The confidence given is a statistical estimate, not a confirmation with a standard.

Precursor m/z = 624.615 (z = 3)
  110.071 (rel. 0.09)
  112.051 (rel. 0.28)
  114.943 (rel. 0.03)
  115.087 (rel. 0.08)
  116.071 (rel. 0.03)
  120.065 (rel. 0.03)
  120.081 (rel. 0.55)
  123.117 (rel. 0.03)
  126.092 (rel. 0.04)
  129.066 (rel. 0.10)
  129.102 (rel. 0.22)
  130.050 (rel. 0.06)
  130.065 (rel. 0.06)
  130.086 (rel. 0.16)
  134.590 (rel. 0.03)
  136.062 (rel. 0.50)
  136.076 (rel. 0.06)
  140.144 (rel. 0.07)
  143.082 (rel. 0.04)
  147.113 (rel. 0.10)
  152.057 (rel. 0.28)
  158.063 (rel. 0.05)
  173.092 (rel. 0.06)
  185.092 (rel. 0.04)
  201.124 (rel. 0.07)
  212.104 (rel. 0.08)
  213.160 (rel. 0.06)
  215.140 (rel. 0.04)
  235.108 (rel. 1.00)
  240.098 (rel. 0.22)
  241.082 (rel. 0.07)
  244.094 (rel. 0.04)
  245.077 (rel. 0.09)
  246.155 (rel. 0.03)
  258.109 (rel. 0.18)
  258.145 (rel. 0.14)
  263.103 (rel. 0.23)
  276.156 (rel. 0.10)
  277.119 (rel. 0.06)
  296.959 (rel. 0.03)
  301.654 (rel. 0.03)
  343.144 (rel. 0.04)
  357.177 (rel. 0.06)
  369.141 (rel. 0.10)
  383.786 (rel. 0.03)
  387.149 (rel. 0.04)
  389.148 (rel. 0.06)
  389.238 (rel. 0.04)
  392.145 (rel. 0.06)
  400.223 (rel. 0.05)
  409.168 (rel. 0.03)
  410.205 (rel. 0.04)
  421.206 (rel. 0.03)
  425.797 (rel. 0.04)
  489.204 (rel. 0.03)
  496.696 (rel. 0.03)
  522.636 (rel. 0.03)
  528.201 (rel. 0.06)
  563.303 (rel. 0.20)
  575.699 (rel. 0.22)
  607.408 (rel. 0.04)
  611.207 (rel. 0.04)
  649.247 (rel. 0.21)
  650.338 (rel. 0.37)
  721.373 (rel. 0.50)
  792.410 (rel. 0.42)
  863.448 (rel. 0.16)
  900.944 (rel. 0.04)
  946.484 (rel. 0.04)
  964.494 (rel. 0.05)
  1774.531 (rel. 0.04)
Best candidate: DFEQEMQTAAASSSLEK
Probability: 99%
Not ruled out: none
Elemental formula: C77H122N20O32S | Calculated monoisotopic mass: 1870.8255 Da | Intensity explained: 64% | Protein: Actin (A0A913Y8A7) | Residues: 223-239 | Taxon: Exaiptasia diaphana | Observed mass: 1870.823 Da | Residues the ladder does not order: D1-F2, Q4-E5, M6-Q7
Peak annotations: 115.087 (int(AA-CO)), 120.081 (F immonium), 129.102 (y1-H2O+), 130.086 (y1-NH3+), 143.082 (int(AA)), 147.113 (y1+), 173.092 (int(TA)), 201.124 (int(SL)), 235.108 (a2+), 240.098 (int(EQ-H2O)), 258.109 (int(EQ)), 258.145 (y2-H2O+), 263.103 (b2+), 276.156 (y2+), 277.119 (int(FE)), 369.141 (int(EQE-H2O)), 387.149 (int(EQE)), 389.148 (int(QEM)), 389.238 (y3+), 392.145 (b3+), 563.303 (y5+), 649.247 (b5+), 650.338 (y6+), 721.373 (y7+), 792.410 (y8+), 863.448 (y9+), 946.484 (y10-H2O+), 964.494 (y10+)

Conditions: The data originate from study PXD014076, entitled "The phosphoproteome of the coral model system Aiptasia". The biological source of the sample is Exaiptasia diaphana. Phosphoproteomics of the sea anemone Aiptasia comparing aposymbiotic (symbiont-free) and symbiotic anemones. Experimental condition: material: whole anemones; extract: TiO2 phosphopeptide enrichment after high pH fractionation. Proteolytic enzyme: trypsin. Note that fragments of known charge are reported as if singly charged.